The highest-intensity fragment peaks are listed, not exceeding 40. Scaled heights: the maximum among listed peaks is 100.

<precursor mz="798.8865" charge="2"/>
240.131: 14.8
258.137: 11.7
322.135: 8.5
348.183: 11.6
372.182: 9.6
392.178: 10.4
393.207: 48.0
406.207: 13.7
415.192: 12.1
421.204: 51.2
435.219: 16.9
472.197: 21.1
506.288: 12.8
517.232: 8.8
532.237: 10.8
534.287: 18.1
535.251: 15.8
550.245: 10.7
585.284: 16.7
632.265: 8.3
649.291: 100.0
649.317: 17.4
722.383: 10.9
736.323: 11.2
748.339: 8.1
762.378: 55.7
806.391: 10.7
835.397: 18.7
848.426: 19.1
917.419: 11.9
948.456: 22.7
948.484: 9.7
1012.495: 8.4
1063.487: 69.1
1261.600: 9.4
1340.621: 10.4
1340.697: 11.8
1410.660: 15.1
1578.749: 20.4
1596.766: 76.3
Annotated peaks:
mz,ion
240.131,b_3-H2O+
322.135,int(SAY)
392.178,int(YID)
406.207,y_3+
415.192,int(IDW)
421.204,b_4+
435.219,int(SAYI)
517.232,y_4-H2O+
532.237,y_8++
534.287,b_5+
535.251,y_4+
632.265,y_5-NH3+
649.291,y_5+
649.317,b_6+
762.378,y_6+
835.397,b_7+
948.456,y_7+
948.484,b_8+
1063.487,y_8+
1410.660,y_11+
1596.766,prec+
Call: VSAYIDWINEKMQ 99%
Modified residues: none
Monoisotopic mass: 1595.7654 Da
Precursor mass error: -4.3 ppm
Bond coverage: 8 of 12
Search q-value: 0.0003
Protein match: Chymotrypsin-C (CTRC, Q99895)
Protein positions: 255-267
Order not fixed by the main ion series: V1-S2, A3-Y4, K11-Q13

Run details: Enzyme used for proteolysis: trypsin.